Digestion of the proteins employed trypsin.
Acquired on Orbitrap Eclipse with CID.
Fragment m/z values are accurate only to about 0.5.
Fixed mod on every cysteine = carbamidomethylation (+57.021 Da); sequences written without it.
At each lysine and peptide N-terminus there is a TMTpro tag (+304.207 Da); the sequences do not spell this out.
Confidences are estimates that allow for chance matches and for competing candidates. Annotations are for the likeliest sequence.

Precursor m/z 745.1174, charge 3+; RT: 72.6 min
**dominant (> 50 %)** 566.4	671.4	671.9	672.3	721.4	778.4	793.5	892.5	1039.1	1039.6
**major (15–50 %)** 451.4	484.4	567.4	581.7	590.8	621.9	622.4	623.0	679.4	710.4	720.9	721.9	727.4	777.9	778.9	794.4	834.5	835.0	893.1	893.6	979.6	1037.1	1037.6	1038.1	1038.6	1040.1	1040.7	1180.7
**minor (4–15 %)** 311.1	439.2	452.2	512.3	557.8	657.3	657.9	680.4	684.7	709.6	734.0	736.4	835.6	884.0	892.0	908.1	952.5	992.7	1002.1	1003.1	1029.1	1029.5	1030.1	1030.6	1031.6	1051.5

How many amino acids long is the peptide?
11 amino acid residues.

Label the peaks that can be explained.
451.4 -> y1 +K | 566.4 -> y2 +D | 679.4 -> y3 +L | 793.5 -> y4 +N | 892.5 -> y5 +V | 484.4 -> b3(2+) +KTE | 557.8 -> b4(2+) +F | 621.9 -> b5(2+) +Q | 671.4 -> b6(2+) +V | 721.4 -> b7(2+) +V | 778.4 -> b8(2+) +N | 835.0 -> b9(2+) +L | 892.0 -> b10(2+) +D | 709.6 -> a1 | 452.2 -> y1 iso1 | 567.4 -> y2 iso1 | 680.4 -> y3 iso1 | 794.4 -> y4 iso1

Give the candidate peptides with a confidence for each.
KTEFQVVNLDK 0.99

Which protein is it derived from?
Large ribosomal subunit protein uL15 (rplO, A0A291QDY6), residues 75 to 85.

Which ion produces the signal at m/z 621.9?
m/z 621.9, ion b5(2+), the first 5 residues (KTEFQ), charge 2+.

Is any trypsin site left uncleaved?
1: after K1.

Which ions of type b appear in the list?
b3, b4, b5, b6, b7, b8, b9 and b10.